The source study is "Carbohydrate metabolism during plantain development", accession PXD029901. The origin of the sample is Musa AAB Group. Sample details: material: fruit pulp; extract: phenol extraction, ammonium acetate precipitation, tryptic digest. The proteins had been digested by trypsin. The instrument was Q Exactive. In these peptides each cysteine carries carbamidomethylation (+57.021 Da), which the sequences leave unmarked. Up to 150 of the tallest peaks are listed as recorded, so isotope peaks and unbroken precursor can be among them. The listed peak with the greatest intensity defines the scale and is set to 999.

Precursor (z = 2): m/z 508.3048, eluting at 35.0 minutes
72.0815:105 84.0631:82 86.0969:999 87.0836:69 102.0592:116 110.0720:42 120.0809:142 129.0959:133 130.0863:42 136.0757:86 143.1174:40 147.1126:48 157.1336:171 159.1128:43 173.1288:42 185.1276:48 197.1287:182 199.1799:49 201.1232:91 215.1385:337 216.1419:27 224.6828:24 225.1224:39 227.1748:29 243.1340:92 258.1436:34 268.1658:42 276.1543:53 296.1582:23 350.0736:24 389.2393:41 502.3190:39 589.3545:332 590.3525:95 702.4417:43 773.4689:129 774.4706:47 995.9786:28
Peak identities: 147.1126 y1 +K; 276.1543 y2 +E; 389.2393 y3 +L; 502.3190 y4 +L; 589.3545 y5 +S; 702.4417 y6 +L; 773.4689 y7 +A; 243.1340 b2 +EL; 130.0863 y1-17; 258.1436 y2-18; 225.1224 b2-18; 296.1582 b3-18; 215.1385 a2; 157.1336 int(LA-28); 173.1288 int(LS-28); 185.1276 int(LA); 199.1799 int(LL-28); 201.1232 int(LS); 227.1748 int(LL); 86.0969 imm L/I; 216.1419 a2 iso1; 590.3525 y5 iso1; 774.4706 y7 iso1
Best hit: ELALSLLEK, 99%
Mods: none
Molecular formula: C46H82N10O15
Monoisotopic mass: 1014.5961 Da
Backbone bonds with an ion: 7 of 8
Order taken from the database: E1-L2